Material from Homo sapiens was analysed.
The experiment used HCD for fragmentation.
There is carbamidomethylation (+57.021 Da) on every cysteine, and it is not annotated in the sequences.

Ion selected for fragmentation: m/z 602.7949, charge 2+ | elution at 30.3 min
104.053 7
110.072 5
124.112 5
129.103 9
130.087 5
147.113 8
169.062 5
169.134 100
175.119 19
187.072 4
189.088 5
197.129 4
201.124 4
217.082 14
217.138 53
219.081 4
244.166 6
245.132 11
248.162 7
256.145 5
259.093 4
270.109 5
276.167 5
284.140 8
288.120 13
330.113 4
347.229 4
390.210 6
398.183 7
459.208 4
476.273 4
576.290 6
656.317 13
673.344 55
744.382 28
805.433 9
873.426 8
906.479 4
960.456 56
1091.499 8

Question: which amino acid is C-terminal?
R (arginine).

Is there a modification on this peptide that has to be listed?
None to report.

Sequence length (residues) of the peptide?
The peptide is 10 residues long.

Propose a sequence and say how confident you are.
{"LMSEAPWNTR": "near certain"}

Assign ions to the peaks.
immonium M at 104.053 | y1 at 175.119 | SE-CO internal at 189.088 | SE internal at 217.082 | a2 at 217.138 | MS internal at 219.081 | b2 at 245.132 | PW-CO internal at 256.145 | SEA-H2O internal at 270.109 | y2 at 276.167 | PW internal at 284.140 | SEA internal at 288.120 | y3 at 390.210 | PWN internal at 398.183 | y4 at 576.290 | y5-NH3 at 656.317 | y5 at 673.344 | y6 at 744.382 | y7 at 873.426 | y8 at 960.456 | y9 at 1091.499

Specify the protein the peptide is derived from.
Actin-like protein 6A (ACTL6A, O96019), residues 121 to 130 (other genes whose proteins hold it: 1).

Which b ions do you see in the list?
b2.

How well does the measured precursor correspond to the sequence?
Using the theoretical m/z of 602.7926, one obtains an error of +3.8 ppm.